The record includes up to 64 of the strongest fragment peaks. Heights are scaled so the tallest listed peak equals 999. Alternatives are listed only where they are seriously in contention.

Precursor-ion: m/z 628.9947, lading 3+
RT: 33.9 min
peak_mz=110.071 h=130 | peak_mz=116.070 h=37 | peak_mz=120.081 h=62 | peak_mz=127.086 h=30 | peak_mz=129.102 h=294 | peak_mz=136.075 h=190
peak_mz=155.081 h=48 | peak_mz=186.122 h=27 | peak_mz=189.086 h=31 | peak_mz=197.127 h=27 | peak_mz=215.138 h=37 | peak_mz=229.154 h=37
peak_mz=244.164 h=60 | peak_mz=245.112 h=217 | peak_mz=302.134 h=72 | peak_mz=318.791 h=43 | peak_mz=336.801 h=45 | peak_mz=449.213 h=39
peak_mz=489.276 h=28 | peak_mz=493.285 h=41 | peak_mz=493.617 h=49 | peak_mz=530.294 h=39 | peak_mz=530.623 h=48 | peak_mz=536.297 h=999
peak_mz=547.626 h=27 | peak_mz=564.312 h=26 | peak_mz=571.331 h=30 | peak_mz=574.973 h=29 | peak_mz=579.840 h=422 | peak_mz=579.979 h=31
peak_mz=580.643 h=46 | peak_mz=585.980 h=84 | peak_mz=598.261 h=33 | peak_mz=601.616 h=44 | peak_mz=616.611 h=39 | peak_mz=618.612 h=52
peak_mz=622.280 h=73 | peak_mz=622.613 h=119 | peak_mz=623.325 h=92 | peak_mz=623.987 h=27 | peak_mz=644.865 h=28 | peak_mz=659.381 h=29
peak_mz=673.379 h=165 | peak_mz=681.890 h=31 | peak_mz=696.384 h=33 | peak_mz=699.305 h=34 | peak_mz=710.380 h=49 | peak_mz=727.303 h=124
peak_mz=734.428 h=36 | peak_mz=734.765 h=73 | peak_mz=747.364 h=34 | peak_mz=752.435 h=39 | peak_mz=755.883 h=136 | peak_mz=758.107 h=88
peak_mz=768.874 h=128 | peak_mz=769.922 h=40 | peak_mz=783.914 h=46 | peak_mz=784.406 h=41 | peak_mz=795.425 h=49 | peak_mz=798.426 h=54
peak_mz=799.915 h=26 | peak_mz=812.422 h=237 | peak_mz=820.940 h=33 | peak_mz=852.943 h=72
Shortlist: {"YDYREKRARVVFGPE": 0.85}
Molecular formula: C85H129N25O24; Mass error: -1.0 ppm; Protein's organism: Homo sapiens; Observed mass: 1883.962 Da; Order taken from the database: Y1-D2, Y3-R4, K6-F12, P14-E15
Fragment matches:
y13+++ 536.297
y10++ 579.840
b13-NH3++ 812.422
y2 245.112
imm(Y) 136.075
b5 727.303
prec-NH3+++ 623.325
y14-NH3++ 852.943
y3 302.134
imm(F) 120.081
b11-NH3++ 710.380
y13-NH3++ 795.425
b12-NH3++ 783.914
int YRE 449.213
a5 699.305
b4 598.261
b13++ 820.940
y10-NH3++ 571.331

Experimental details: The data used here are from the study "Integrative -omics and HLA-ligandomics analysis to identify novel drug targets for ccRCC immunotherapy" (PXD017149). Origin (species): Homo sapiens. The sample: material: tumor tissue; clinical group: clear cell renal cell carcinoma; extract: HLA class II peptides (Tü39 and L243 immunoprecipitation). Data were acquired on peptides that had not been treated with a protease. Fragmentation by HCD; spectra measured on LTQ Orbitrap.